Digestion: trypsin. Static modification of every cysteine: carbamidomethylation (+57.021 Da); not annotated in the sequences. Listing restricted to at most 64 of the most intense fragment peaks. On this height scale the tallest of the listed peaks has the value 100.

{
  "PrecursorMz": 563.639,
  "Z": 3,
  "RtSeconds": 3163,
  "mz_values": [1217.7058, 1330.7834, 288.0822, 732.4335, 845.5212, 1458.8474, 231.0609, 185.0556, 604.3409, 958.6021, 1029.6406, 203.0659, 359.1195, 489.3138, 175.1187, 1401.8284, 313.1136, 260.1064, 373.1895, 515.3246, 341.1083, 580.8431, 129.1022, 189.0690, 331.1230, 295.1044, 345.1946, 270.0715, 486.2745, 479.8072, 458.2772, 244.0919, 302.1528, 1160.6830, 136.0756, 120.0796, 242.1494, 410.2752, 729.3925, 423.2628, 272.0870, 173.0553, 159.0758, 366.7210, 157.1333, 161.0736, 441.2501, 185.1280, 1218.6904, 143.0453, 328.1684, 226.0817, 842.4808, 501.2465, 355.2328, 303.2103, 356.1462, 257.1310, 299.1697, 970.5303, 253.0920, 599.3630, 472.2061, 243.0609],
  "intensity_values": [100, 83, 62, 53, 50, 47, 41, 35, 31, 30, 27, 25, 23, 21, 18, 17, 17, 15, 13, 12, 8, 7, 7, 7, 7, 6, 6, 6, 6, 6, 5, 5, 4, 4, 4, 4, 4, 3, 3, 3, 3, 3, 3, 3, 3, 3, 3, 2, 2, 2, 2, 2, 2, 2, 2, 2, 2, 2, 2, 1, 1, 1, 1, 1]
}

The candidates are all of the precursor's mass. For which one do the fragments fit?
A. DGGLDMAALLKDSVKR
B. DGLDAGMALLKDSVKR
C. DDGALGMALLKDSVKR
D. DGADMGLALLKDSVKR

Answer: C, DDGALGMALLKDSVKR. Matched b and y ions per candidate: 13 for A, 17 for B, 22 for C and 16 for D.

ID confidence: confident
Interpreted peaks: {"175.1187": "y1", "303.2103": "y2", "489.3138": "y4", "604.3409": "y5", "732.4335": "y6", "366.7210": "y6^2", "845.5212": "y7", "423.2628": "y7^2", "958.6021": "y8", "479.8072": "y8^2", "1029.6406": "y9", "515.3246": "y9^2", "1160.6830": "y10", "580.8431": "y10^2", "1217.7058": "y11", "1330.7834": "y12", "1401.8284": "y13", "1458.8474": "y14", "231.0609": "b2", "288.0822": "b3", "359.1195": "b4", "472.2061": "b5", "270.0715": "b3-18", "341.1083": "b4-18", "203.0659": "a2", "331.1230": "a4", "157.1333": "int(AL-28)", "161.0736": "int(GM-28)", "173.0553": "int(DG)", "185.1280": "int(AL)", "189.0690": "int(GM)", "242.1494": "int(GAL)", "244.0919": "int(DGA)", "260.1064": "int(GMA)", "299.1697": "int(GALG)", "302.1528": "int(LGM)", "373.1895": "int(ALGM)"}